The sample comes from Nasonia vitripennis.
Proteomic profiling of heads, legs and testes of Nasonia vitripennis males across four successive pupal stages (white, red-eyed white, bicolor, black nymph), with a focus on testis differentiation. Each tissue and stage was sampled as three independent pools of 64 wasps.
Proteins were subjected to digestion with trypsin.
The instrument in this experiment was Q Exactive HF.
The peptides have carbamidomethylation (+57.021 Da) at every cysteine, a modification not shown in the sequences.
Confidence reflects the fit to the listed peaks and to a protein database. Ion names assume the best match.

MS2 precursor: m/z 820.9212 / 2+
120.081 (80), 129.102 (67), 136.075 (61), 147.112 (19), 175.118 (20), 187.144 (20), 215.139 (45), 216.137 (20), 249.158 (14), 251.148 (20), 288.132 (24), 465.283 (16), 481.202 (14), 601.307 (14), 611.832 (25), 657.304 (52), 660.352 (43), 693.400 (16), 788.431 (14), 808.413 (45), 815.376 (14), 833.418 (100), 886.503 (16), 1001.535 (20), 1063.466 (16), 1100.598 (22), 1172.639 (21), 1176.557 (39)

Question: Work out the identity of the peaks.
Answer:
immonium F 120.081
y1-H2O 129.102
y1 147.112
a2 187.144
b2 215.139
int(IH) 251.148
b4 465.283
int(HLDD) 481.202
b11-H2O++ 601.307
y11++ 657.304
b6 693.400
b7 808.413
y7 833.418
y9 1063.466
y10 1176.557

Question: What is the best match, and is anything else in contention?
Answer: TLIHLDDPGEQFQK
Est. probability: 99%

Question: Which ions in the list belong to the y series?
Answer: y1, y7, y9, y10 and y11.

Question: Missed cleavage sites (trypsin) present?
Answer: None.